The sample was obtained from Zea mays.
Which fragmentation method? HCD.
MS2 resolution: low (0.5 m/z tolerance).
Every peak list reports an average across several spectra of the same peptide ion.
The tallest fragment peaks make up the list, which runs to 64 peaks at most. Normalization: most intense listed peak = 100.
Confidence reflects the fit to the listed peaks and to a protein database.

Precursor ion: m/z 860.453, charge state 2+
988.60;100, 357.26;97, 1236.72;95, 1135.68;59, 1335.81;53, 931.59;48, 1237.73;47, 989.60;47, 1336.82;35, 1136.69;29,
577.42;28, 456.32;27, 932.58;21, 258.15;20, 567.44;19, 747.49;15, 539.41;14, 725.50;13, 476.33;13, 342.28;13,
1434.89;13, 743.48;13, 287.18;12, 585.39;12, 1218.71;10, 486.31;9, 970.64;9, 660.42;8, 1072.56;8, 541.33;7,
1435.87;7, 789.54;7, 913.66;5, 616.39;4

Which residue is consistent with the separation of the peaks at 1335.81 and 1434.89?
The two peaks differ by 99.08; this matches valine (V), residue mass 99.07.

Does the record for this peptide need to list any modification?
Modifications to report: none.

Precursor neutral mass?
It is 1718.891 Da, since (m/z − 1.00728) × 2 gives that value.

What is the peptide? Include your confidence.
PGMVVTFGPSGLTTEVK - near certain

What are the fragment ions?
{"y4": 476.33, "y5": 577.42, "y7": 747.49, "y9": 931.59, "y10": 988.60, "y11": 1135.68, "y12": 1236.72, "y13": 1335.81, "y14": 1434.89, "b6": 585.39, "b8": 789.54, "y9-H2O": 913.66, "y10-H2O": 970.64, "y12-H2O": 1218.71, "b6-H2O": 567.44, "a3": 258.15, "a5": 456.32, "a4 or y3-H2O": 357.26, "y9 isotope": 932.58, "y10 isotope": 989.60, "y11 isotope": 1136.69, "y12 isotope": 1237.73, "y13 isotope": 1336.82, "y14 isotope": 1435.87}

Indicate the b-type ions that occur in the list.
b6 and b8.

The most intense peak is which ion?
The annotation at m/z 988.60 is y10, which stands for the last 10 residues (GPSGLTTEVK), charge 1+.